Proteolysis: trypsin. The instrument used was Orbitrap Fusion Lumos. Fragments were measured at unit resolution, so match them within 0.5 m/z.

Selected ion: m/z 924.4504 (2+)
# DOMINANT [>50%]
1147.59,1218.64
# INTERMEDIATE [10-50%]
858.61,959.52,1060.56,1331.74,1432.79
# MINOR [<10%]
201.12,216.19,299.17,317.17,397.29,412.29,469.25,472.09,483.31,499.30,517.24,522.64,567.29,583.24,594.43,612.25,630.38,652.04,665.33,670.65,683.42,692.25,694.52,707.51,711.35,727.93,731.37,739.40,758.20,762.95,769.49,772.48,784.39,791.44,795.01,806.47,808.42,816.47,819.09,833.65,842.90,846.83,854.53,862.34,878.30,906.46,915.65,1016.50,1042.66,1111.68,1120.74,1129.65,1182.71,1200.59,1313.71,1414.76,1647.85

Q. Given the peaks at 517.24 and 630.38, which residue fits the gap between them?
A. The gap comes to 113.14. The residue that fits is leucine or isoleucine (L/I), residue mass 113.08.

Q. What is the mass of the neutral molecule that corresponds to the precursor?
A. The calculation (m/z − 1.00728) × 2 returns 1846.886 Da.

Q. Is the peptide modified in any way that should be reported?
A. Nope.

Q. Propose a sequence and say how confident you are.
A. AESQTLASTTFQNFFR
Posterior probability: 0.99

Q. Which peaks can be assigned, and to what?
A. {"469.25": "y3 +FFR", "583.24": "y4 +N", "711.35": "y5 +Q", "858.61": "y6 +F", "959.52": "y7 +T", "1060.56": "y8 +T", "1147.59": "y9 +S", "1218.64": "y10 +A", "1331.74": "y11 +L", "1432.79": "y12 +T", "1647.85": "y14 +SQ", "201.12": "b2 +AE", "517.24": "b5 +SQT", "630.38": "b6 +L", "1129.65": "y9-18", "1200.59": "y10-18", "1313.71": "y11-18", "1414.76": "y12-18", "499.30": "b5-18", "612.25": "b6-18", "683.42": "b7-18", "915.65": "precursor-18^2"}

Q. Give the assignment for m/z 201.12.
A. m/z 201.12, ion b2, the first 2 residues (AE), charge 1+.

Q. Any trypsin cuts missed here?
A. None were missed.

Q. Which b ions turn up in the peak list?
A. b2, b5 and b6.